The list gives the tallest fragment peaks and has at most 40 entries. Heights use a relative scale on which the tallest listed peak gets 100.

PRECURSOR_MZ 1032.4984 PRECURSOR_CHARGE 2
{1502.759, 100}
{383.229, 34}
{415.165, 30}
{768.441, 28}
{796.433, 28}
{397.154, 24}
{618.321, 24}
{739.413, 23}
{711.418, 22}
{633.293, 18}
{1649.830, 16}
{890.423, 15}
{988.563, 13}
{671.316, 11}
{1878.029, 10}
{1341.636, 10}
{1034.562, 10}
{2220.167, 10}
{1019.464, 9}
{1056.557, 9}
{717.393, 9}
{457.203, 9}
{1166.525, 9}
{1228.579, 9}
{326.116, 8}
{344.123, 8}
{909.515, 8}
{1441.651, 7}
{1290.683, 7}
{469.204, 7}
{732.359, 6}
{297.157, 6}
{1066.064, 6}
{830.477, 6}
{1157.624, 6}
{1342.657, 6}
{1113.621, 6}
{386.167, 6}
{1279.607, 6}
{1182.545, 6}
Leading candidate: C(pyrocam)VTAFPDQQGFLVGSIEGR, 40%
Ions assigned:
{1502.759, 100} y14
{383.229, 34} none
{415.165, 30} b4
{768.441, 28} none
{796.433, 28} none
{397.154, 24} b4-H2O
{618.321, 24} y6
{739.413, 23} none
{711.418, 22} none
{633.293, 18} none
{1649.830, 16} y15
{890.423, 15} none
{988.563, 13} none
{671.316, 11} none
{1878.029, 10} none
{1341.636, 10} none
{1034.562, 10} y10
{2220.167, 10} none
{1019.464, 9} none
{1056.557, 9} none
{717.393, 9} y7
{457.203, 9} none
{1166.525, 9} none
{1228.579, 9} none
{326.116, 8} b3-H2O
{344.123, 8} b3
{909.515, 8} none
{1441.651, 7} none
{1290.683, 7} y12
{469.204, 7} int PDQQ
{732.359, 6} none
{297.157, 6} none
{1066.064, 6} none
{830.477, 6} y8
{1157.624, 6} none
{1342.657, 6} none
{1113.621, 6} none
{386.167, 6} none
{1279.607, 6} none
{1182.545, 6} none

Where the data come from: The origin of the sample is Arabidopsis thaliana. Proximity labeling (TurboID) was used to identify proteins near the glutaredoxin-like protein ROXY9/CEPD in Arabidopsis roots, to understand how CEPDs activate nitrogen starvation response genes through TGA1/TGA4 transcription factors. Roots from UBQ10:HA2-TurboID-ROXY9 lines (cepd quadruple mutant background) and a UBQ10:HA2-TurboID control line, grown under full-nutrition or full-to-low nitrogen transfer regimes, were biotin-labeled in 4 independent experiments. Recorded for this sample: strain: Col-0; material: root; treatment: biotin 150 µM, 1 h; extract: streptavidin pull-down of biotinylated proteins. Enzyme: trypsin. The instrument was Q Exactive HF. Peaks come from MaxQuant's processed lists, in which most multiply charged fragments are given as 1+.